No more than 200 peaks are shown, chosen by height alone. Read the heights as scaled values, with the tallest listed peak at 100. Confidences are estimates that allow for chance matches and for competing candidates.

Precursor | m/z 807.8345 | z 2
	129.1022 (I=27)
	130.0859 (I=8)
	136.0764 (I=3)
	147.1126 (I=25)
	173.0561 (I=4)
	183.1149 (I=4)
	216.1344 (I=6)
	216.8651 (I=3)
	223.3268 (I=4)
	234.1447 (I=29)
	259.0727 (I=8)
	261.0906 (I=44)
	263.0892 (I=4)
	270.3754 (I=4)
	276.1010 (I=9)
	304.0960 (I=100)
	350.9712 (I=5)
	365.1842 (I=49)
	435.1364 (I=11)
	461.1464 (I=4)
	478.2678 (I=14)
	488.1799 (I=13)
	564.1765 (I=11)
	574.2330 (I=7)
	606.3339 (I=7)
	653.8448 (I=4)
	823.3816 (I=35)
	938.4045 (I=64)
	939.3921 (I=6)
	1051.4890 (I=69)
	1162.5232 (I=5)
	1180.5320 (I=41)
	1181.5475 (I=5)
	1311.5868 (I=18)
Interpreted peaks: y1 +K = 147.1126; y2 +S = 234.1447; y3 +M = 365.1842; y4 +I = 478.2678; y5 +Q = 606.3339; y7 +GC[Carbamidomethyl] = 823.3816; y8 +D = 938.4045; y9 +I = 1051.4890; y10 +E = 1180.5320; y11 +M = 1311.5868; b2 +DG = 173.0561; b3 +M = 304.0960; b4 +M = 435.1364; b5 +E = 564.1765; y1-H2O = 129.1022; y1-NH3 = 130.0859; y2-H2O = 216.1344; y10-H2O = 1162.5232; a3 = 276.1010; int(ME) = 261.0906; int(MM) = 263.0892; int(DGC[Carbamidomethyl]Q) = 461.1464
Match: DGMMEIDGC[Carbamidomethyl]QIMSK, probability 0.99
PTMs: carbamidomethylation on C9 | Formula: C63H107N17O24S4 | Theoretical neutral mass: 1613.6558 Da | Cleavages seen: 11 of 13 | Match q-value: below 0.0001 | Measured neutral mass: 1613.654 Da | Residues the ladder does not order: D1-G2, G8-C9

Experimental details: organism=Nitrososphaera viennensis EN76. Experimental condition: strain: EN76; material: cells; treatment: copper limitation (TETA chelator); time: 13 days; extract: TRIzol protein extract. Digestion: trypsin. Measurements were performed with Q Exactive Plus as the instrument. Note that fragments of known charge are reported as if singly charged.